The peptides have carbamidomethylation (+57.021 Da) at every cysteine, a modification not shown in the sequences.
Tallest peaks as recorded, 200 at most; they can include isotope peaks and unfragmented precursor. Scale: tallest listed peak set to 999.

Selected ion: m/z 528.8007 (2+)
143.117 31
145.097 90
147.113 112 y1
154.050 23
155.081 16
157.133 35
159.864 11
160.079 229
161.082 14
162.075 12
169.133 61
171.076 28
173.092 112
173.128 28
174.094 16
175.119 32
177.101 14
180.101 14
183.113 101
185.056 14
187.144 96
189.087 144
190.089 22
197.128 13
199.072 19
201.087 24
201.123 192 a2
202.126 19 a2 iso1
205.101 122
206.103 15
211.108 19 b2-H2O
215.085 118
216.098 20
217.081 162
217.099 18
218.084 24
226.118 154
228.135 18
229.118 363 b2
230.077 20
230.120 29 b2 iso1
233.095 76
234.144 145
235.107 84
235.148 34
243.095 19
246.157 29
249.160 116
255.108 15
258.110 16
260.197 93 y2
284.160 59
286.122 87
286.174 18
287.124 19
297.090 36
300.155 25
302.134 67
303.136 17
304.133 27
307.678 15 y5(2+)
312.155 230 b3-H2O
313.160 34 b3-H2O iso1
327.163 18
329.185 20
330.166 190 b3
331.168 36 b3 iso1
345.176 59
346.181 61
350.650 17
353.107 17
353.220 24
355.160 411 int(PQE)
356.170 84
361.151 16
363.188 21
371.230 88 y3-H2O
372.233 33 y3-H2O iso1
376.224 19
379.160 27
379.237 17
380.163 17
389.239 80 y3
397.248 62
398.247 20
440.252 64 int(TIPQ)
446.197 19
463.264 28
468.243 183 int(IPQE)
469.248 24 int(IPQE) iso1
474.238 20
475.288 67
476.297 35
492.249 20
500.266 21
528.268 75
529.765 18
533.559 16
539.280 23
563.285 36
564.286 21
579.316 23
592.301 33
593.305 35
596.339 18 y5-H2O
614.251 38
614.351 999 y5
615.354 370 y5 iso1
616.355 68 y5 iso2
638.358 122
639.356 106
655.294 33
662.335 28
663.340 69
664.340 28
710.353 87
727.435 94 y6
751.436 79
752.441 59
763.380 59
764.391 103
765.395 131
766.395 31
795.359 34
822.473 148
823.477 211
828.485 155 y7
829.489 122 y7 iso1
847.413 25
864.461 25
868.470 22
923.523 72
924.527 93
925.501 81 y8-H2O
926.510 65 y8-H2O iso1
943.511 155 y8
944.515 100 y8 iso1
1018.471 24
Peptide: IDTIPQEIK
Confidence: 0.99
Modifications: none | Calculated monoisotopic mass: 1055.5863 Da | Precursor error: +0.5 ppm | Intensity explained: 45% | Cleavages seen: 7 of 8 | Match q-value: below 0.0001 | Protein: Outer membrane receptor protein (B9G79_01660, A0A1Z3N4F9) | Position in protein: 141-149 | Taxon: Bdellovibrio bacteriovorus

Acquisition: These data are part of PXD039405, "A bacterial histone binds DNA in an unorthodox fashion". Conditions of this sample: organism: Bdellovibrio bacteriovorus; material: cells; extract: whole cell extract; method: Q Exactive, HCD, 120 min gradient. The protease used was trypsin. Frag. method: HCD.